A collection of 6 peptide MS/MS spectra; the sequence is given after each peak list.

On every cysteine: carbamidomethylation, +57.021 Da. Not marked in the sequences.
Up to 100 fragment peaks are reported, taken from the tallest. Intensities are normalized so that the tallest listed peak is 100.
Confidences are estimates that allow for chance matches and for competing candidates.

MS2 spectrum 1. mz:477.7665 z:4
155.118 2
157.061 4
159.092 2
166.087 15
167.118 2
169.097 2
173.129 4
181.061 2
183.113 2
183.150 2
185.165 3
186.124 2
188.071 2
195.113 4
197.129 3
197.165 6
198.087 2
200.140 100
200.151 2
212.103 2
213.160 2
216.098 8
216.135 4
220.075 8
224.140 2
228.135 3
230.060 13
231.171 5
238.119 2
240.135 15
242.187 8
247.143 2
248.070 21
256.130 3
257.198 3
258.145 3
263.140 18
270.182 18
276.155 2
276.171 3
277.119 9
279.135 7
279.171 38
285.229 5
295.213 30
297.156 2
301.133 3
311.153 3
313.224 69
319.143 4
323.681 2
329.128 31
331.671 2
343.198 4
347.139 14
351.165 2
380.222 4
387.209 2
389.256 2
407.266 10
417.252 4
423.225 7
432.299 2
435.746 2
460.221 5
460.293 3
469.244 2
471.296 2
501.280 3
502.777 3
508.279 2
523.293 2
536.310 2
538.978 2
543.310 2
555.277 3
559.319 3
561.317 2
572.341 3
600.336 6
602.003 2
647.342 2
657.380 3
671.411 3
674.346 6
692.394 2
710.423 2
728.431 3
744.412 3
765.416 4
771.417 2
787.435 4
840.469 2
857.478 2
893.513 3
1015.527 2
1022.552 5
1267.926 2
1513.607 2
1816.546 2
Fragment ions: 166.087 [y1+], 277.119 [y2-H2O+], 216.098 [b2+], 423.225 [y3+], 674.346 [b6+], 1022.552 [y8+], 765.416 [y6+], 787.435 [b7+], 559.319 [b5+], 502.777 [y8-H2O++], 893.513 [y7+], 228.135 [b4-NH3++], 536.310 [y4+], 198.087 [b2-H2O+], 561.317 [y9++], 508.279 [b9++], 647.342 [y5-NH3+], 323.681 [y5-H2O++]
Candidate: SQKKSDLVEKTQIKEF
Probability correct: 90%
Elemental formula: C84H142N22O28; Share of listed intensity explained: 12%; Observed mass: 1907.037 Da; Order taken from the database: S1-Q2, K3-S5, T11-Q12, K14-E15

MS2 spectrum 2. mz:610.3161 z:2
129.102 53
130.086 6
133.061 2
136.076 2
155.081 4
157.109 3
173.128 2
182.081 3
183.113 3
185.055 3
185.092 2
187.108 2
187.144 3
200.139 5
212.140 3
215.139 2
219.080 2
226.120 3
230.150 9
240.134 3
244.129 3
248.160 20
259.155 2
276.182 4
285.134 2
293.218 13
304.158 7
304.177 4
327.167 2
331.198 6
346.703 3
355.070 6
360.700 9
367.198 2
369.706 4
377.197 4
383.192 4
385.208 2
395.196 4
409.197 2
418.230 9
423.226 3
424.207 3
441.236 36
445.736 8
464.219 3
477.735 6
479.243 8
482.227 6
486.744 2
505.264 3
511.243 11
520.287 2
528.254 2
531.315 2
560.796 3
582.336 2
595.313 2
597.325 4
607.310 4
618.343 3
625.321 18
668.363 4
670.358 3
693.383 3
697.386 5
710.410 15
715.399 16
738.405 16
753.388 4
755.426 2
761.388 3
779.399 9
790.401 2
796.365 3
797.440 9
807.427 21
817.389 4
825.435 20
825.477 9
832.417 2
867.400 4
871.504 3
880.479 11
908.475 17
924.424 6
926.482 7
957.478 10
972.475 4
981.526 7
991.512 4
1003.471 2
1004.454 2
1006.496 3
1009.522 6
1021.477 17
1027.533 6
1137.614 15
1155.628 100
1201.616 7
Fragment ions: 129.102 [y1-H2O+], 441.236 [b3+], 807.427 [b7-H2O+], 825.435 [b7+], 248.160 [y2+], 625.321 [b5+], 908.475 [b8-CH4SO+], 715.399 [y7-CH4SO+], 738.405 [b6+], 710.410 [a6+], 779.399 [y7+], 360.700 [b6-H2O++], 797.440 [a7+], 230.150 [y2-H2O+], 418.230 [y4-CH4SO+], 304.158 [b5-H2O++], 130.086 [y1-NH3+], 331.198 [y3-CH4SO+], 482.227 [y4+], 1009.522 [b9-CH4SO+], 477.735 [b8-H2O++], 972.475 [b8+], 607.310 [b5-H2O+], 276.182 [a2+], 395.196 [y3+], 304.177 [b2+], 369.706 [b6++], 597.325 [a5+], 618.343 [y6-CH4SO+], 423.226 [b3-H2O+], 424.207 [b3-NH3+], 761.388 [y7-H2O+], 464.219 [y4-H2O+], 385.208 [internal PSLS], 595.313 [y5+], 531.315 [y5-CH4SO+], 486.744 [b8++], 528.254 [b9-H2O++]
Candidate: RFHPSLSM(ox)TK
Probability correct: 99%
Elemental formula: C53H86N16O15S; Share of listed intensity explained: 50%; Observed mass: 1218.618 Da; Order taken from the database: R1-F2, P4-S5, T9-K10

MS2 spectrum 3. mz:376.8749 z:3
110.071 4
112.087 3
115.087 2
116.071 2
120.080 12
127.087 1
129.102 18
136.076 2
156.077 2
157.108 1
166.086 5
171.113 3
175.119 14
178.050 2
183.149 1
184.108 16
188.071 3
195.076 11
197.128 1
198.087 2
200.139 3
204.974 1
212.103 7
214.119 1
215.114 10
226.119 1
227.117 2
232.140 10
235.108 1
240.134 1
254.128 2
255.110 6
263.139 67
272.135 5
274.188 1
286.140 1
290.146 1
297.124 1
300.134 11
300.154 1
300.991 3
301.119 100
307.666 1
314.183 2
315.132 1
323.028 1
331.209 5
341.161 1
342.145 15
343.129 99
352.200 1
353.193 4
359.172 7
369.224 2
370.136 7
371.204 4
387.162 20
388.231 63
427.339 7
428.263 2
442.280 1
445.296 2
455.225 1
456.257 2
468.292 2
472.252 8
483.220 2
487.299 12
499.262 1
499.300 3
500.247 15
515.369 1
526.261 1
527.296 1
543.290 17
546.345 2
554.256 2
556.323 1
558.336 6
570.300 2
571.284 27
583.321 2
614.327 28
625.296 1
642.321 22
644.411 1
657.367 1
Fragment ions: 388.231 [y4+], 614.327 [a6+], 571.284 [b5+], 642.321 [b6+], 387.162 [b3+], 543.290 [a5+], 500.247 [b4+], 175.119 [y1+], 487.299 [y5+], 232.140 [y2+], 215.114 [y2-NH3+], 472.252 [a4+], 359.172 [a3+], 370.136 [b3-NH3+], 558.336 [y6+], 255.110 [b2-NH3+], 331.209 [y3+], 272.135 [b2+], 112.087 [imm(R-NH3)], 254.128 [b2-H2O+], 483.220 [b4-NH3+], 554.256 [b5-NH3+], 314.183 [y3-NH3+], 456.257 [internal RDLA], 157.108 [y1-H2O+], 625.296 [b6-NH3+], 214.119 [internal GVG], 300.154 [internal DLA]
Candidate: DRDLAAVGVGR
Probability correct: 99%
Elemental formula: C46H81N17O16; Share of listed intensity explained: 40%; Observed mass: 1127.603 Da; Order taken from the database: D1-R2

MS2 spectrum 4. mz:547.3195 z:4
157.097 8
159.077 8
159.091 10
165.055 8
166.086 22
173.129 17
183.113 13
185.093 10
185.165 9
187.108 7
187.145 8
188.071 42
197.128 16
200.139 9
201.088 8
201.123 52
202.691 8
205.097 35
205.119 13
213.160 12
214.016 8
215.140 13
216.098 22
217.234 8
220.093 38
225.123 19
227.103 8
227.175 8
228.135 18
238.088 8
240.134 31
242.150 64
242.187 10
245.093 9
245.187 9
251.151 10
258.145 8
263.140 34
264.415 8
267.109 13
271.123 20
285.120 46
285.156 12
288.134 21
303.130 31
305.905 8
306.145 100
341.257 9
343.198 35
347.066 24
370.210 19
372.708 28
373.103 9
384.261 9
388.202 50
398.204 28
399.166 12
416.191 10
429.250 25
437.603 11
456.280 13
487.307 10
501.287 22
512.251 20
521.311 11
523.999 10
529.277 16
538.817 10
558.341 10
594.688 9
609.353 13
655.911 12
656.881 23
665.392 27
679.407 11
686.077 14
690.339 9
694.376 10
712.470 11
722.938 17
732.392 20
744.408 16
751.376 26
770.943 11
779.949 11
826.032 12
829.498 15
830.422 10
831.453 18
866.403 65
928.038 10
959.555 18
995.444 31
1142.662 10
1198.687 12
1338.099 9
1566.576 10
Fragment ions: 388.202 [b3+], 220.093 [y2+], 372.708 [b6++], 665.392 [y12++], 429.250 [b7++], 656.881 [y12-NH3++], 501.287 [b4+], 271.123 [b2-H2O+], 732.392 [y7+], 831.453 [y8+], 959.555 [y9+], 744.408 [b6+], 1198.687 [y11-H2O+]
Candidate: CKVIKDILEKKVEKVGVSN
Probability correct: 90%
Elemental formula: C96H172N26O29S; Share of listed intensity explained: 18%; Observed mass: 2185.249 Da; Order taken from the database: C1-V3, K5-D6, L8-K10, E13-V17, S18-N19

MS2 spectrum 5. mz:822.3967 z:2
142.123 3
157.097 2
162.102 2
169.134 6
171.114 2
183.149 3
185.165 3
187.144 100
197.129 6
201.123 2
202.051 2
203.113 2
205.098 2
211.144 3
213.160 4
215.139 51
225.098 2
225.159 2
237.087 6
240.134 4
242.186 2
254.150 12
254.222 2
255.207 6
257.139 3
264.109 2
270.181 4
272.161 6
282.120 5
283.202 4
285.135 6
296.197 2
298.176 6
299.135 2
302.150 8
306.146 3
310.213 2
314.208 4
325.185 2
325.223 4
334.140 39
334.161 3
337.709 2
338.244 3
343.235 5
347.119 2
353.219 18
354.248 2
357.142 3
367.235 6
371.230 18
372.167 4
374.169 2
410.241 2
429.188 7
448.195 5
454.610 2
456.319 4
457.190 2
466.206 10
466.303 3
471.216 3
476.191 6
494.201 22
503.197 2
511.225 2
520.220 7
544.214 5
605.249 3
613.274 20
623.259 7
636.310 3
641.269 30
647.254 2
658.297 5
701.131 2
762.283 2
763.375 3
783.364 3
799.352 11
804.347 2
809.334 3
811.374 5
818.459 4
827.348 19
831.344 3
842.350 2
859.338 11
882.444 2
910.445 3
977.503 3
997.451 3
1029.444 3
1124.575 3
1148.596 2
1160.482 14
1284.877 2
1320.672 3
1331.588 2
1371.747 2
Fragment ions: 187.144 [a2+], 215.139 [b2+], 334.140 [y2+], 641.269 [internal PDGSHF], 494.201 [internal PDGSH], 353.219 [b4-H2O+], 371.230 [b4+], 1160.482 [y9+], 520.220 [y3+], 429.188 [internal GSHF], 285.135 [internal HF], 197.129 [b2-H2O+], 237.087 [y1+], 367.235 [internal VGLP], 282.120 [internal GSH], 343.235 [a4+], 314.208 [b3+], 270.181 [internal IVG], 372.167 [internal SHF], 213.160 [internal IV], 257.139 [internal HF-CO], 977.503 [b10+], 466.303 [b5-H2O+], 211.144 [internal LP], 1124.575 [b11+], 357.142 [internal PDGS], 471.216 [internal HFW], 185.165 [internal IV-CO], 183.149 [internal LP-CO], 225.098 [internal SH], 296.197 [b3-H2O+], 804.347 [y5+], 157.097 [internal VG], 264.109 [internal GSH-H2O], 171.114 [internal GL]
Candidate: TIVGLPDGSHFWPW(diox)
Probability correct: 90%
Elemental formula: C79H106N18O21; Share of listed intensity explained: 59%; Observed mass: 1642.779 Da; Order taken from the database: T1-I2, P6-S9

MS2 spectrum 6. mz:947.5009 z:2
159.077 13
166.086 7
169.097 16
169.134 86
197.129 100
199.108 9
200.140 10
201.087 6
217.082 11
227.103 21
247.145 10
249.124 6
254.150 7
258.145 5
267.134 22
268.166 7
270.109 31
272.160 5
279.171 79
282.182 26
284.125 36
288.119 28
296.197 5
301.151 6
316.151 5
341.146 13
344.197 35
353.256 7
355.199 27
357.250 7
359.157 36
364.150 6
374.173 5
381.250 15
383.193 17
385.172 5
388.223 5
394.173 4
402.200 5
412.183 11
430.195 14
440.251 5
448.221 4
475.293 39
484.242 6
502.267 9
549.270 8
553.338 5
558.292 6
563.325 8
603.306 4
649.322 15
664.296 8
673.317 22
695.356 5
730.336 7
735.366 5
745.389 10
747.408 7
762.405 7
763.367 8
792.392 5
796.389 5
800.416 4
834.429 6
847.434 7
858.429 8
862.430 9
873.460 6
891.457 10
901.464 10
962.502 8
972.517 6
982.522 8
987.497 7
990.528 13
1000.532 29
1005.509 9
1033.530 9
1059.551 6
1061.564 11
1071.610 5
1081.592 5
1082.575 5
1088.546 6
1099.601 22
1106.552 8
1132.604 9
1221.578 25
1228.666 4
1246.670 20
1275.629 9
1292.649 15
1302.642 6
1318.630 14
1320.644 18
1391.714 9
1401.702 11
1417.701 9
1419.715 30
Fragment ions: 279.171 [y2+], 475.293 [y4+], 359.157 [b4+], 344.197 [internal PVF], 270.109 [b3-H2O+], 1419.715 [b14+], 288.119 [b3+], 1221.578 [b12+], 673.317 [b7+], 1320.644 [b13+], 1292.649 [a13+], 430.195 [b5+], 159.077 [b2+], 341.146 [b4-H2O+], 412.183 [b5-H2O+], 1401.702 [b14-H2O+], 1391.714 [a14+], 1005.509 [b10+], 1106.552 [b11+], 858.429 [b9+], 987.497 [b10-H2O+], 730.336 [b8+], 301.151 [internal KN(deam)G], 1302.642 [b13-H2O+], 558.292 [b6+], 1088.546 [b11-H2O+], 364.150 [internal FTD], 402.200 [a5+], 296.197 [internal VVP], 316.151 [internal TDV], 448.221 [internal N(deam)GKF]
Candidate: ASEAAKN(deam)GKFTDVVPVFL
Probability correct: 95%
Elemental formula: C87H136N20O27; Share of listed intensity explained: 38%; Observed mass: 1892.987 Da; Order taken from the database: A1-S2, P15-V16, F17-L18

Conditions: Sample species: Caenorhabditis elegans. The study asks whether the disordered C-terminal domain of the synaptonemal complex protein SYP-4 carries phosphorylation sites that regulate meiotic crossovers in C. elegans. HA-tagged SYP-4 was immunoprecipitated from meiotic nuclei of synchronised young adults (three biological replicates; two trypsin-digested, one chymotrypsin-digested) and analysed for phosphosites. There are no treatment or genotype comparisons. Meiotic nuclei isolated from young adults; anti-HA immunoprecipitation of SYP-4::HA, SDS-PAGE, in-gel trypsin or chymotrypsin digestion; nanoLC C18 (HSS T3) coupled to Orbitrap Fusion Lumos, positive mode, data-dependent MS/MS; Mascot search with phospho (STY). Proteins were digested with chymotrypsin.